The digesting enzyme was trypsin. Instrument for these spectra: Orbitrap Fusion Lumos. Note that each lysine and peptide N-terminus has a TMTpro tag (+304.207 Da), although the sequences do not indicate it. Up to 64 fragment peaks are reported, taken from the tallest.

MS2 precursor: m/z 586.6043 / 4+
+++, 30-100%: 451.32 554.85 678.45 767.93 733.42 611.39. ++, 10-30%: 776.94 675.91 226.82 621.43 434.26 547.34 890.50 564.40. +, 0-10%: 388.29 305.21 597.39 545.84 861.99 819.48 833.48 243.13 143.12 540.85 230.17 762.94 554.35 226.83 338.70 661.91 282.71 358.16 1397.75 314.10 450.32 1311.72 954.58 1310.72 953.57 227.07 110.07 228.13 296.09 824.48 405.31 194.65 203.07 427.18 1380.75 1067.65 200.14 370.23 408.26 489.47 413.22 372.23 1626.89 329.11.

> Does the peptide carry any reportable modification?
Yes. The peptide carries the following: deamidation on N7.

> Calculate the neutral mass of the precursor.
M = (m/z − 1.00728) × 4 = 2342.388 Da.

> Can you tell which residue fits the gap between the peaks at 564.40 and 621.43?
Observed difference: 57.03. Matching residue: glycine (G). Residue mass: 57.02.

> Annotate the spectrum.
451.32 [y1+ +K] | 564.40 [y2+ +I] | 282.71 [y2++] | 621.43 [y3+ +G] | 678.45 [y4+ +G] | 434.26 [b1+ +E] | 547.34 [b2+ +L] | 554.85 [b4++ +EK] | 611.39 [b5++ +L] | 675.91 [b6++ +E] | 733.42 [b7++ +N(deam)] | 776.94 [b8++ +S] | 833.48 [b9++ +L] | 861.99 [b10++ +G] | 890.50 [b11++ +G] | 545.84 [b4-H2O++] | 767.93 [b8-H2O++] | 824.48 [b9-H2O++] | 203.07 [int(N(deam)S)] | 228.13 [int(LGG)] | 243.13 [int(LE)] | 358.16 [int(LEN(deam))] | 305.21 [intact tag]

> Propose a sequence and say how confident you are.
1. ELEKLEN(deam)SLGGIK	99%

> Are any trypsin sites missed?
The sequence shows 1: after K4.

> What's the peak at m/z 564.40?
Identity of m/z 564.40: y2+ - the last 2 residues (IK), charge 1+.